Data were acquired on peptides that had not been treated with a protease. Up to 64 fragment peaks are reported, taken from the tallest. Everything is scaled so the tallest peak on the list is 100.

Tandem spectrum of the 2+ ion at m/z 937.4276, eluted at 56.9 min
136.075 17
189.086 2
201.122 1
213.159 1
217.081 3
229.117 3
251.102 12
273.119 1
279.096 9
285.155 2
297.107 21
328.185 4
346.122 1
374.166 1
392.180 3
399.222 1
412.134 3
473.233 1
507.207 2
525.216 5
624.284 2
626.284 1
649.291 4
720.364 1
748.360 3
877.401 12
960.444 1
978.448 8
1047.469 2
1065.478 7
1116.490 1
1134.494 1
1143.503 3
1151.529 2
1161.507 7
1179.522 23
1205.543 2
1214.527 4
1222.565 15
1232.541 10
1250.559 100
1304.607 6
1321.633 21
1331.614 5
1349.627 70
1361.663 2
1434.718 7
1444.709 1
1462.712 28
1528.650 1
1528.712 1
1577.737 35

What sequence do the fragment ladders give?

The 2+ precursor ion, m/z 937.4276, has neutral mass 1872.841 Da.

y ladder as read from the C-terminus, with water plus a proton (19.018) as the base:
y2 297.107: +278.089 = a mass that would fit D + Y, or F + M, or M + M(+15.99)
y3 412.134: +115.027 = D
y4 525.216: +113.082 = L/I
y5 624.284: +99.068 = V
y ion 1528.712: +904.428 = a gap of unknown composition
Delta mass, final y ion to intact peptide (MH+): 345.14 = a gap of unknown composition

b series (read from the N-terminus; start 1.007, a proton):
b2 217.081: +216.074 = a mass that would fit C + L/I, or D + T, or E + S
b3 346.122: +129.041 = E
b5 649.291: +303.169 = a mass that would fit F + R
b6 748.360: +99.069 = V
b7 877.401: +129.041 = E
b8 978.448: +101.047 = T
b9 1065.478: +87.030 = S
b10 1179.522: +114.044 = N
b11 1250.559: +71.037 = A
b12 1349.627: +99.068 = V
b13 1462.712: +113.085 = L/I
b14 1577.737: +115.025 = D
Subtracting water and the last b ion from MH+: 278.10 = a mass that would fit D + Y, or F + M

That gives [gap 216.074]E[gap 303.169]VETSNAVLD[gap 278.089]; these steps do not settle the rest. Mass does not tell L from I, so L stands for either.

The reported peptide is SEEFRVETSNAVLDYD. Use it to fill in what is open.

The gap of 216.074 is SE, calculated 216.075.
The gap of 303.169 is FR, calculated 303.170.
The gap of 278.089 is YD, calculated 278.090.
The whole peptide comes to 1872.838 Da, against 1872.841 measured.

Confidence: 0.98
Marked peaks: y2 297.107 | y3 412.134 | y4 525.216 | y5 624.284 | y13 1528.712 | b2 217.081 | b3 346.122 | b5 649.291 | b6 748.360 | b7 877.401 | b8 978.448 | b9 1065.478 | b10 1179.522 | b11 1250.559 | b12 1349.627 | b13 1462.712 | b14 1577.737 | y2-H2O 279.096 | y4-H2O 507.207 | b8-H2O 960.444 | b9-H2O 1047.469 | b10-H2O 1161.507 | b11-H2O 1232.541 | b12-H2O 1331.614 | b13-H2O 1444.709 | a2 189.086 | a6 720.364 | a10 1151.529 | a11 1222.565 | a12 1321.633 | a13 1434.718 | internal VE-CO 201.122 | internal VL 213.159 | internal VE 229.117 | internal SNA 273.119 | internal NAV 285.155 | internal VLD 328.185 | internal TSNA 374.166 | internal LDY 392.180 | internal AVLD 399.222 | imm Y 136.075